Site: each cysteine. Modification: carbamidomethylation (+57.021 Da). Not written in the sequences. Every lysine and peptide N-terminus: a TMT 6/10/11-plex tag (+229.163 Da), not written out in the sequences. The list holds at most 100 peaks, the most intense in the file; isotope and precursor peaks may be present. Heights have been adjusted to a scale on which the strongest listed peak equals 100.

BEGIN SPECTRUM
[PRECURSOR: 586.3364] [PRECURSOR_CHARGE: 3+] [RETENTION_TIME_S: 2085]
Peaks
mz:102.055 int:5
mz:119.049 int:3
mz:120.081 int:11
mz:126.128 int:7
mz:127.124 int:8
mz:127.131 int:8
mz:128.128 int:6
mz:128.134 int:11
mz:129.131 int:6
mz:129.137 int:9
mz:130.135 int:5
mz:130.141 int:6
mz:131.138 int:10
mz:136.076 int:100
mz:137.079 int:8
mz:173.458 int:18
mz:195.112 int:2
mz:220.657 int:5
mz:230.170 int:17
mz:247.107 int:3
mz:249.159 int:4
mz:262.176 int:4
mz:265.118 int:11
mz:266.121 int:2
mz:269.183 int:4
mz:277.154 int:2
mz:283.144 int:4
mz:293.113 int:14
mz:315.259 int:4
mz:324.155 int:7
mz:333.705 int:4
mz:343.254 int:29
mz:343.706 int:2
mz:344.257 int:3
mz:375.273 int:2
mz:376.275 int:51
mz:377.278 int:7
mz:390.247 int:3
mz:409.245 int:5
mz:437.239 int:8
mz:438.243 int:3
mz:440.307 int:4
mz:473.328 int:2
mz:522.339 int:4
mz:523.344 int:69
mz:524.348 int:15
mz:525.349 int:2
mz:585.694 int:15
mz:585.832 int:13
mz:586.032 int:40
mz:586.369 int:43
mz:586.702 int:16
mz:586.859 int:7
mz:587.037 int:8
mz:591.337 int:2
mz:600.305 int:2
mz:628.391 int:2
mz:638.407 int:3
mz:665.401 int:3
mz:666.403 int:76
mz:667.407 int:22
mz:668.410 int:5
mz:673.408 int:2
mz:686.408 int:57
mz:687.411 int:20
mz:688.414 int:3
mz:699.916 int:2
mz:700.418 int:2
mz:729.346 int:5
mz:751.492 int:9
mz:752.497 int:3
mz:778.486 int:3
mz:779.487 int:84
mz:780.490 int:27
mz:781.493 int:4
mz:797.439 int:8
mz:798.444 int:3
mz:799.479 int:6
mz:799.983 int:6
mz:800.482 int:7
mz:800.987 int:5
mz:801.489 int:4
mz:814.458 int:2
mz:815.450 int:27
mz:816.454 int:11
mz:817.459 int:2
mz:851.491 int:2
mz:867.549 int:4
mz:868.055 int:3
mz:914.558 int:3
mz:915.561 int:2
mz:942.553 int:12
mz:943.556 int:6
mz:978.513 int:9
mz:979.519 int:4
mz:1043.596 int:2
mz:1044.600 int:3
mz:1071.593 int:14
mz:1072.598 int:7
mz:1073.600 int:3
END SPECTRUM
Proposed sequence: LPPELYEYFK (99%)
PTMs: only the fixed ones
Monoisotopic mass: 1755.9853 Da
Mass error: +1.2 ppm
Intensity explained: 78%
Bond coverage: 8 of 9
Explained peaks: y1 (376.275); y2 (523.344); y2(2+) (262.176); y3 (686.408); y3(2+) (343.706); y4 (815.450); y5 (978.513); b1 (343.254); b2 (440.307); b4 (666.403); b5 (779.487); b6 (942.553); b7 (1071.593); y4-H2O (797.439); a1 (315.259); a4 (638.407); a5 (751.492); a6 (914.558); a7 (1043.596); int(PP) (195.112); int(LY-CO) (249.159); int(YE-CO) (265.118); int(LY) (277.154); int(YE) (293.113); int(PPE) (324.155); int(PPEL) (437.239); int(PPELY) (600.305); int(PPELYE) (729.346); imm. E (102.055); imm. F (120.081); imm. Y (136.076); tag ion (230.170); reporter ion (126.128); reporter ion (127.124); reporter ion (127.131); reporter ion (128.128); reporter ion (128.134); reporter ion (129.131); reporter ion (129.137); reporter ion (130.135); reporter ion (130.141); reporter ion (131.138); imm. Y 13C (137.079); int(YE-CO) 13C (266.121); b1 13C (344.257); y1 13C (377.278); int(PPEL) 13C (438.243); y2 13C (524.348); y2 13C2 (525.349); b4 13C (667.407); b4 13C2 (668.410); y3 13C (687.411); y3 13C2 (688.414); a5 13C (752.497); b5 13C (780.490); b5 13C2 (781.493); y4-H2O 13C (798.444); y4 13C (816.454); y4 13C2 (817.459); a6 13C (915.561); b6 13C (943.556); y5 13C (979.519); a7 13C (1044.600); b7 13C (1072.598); b7 13C2 (1073.600)

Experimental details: The sample comes from Homo sapiens. Sample details: material: sperm from semen; clinical group: normal. The protease here was trypsin. MS2 spectra: HCD, acquired on Orbitrap Fusion.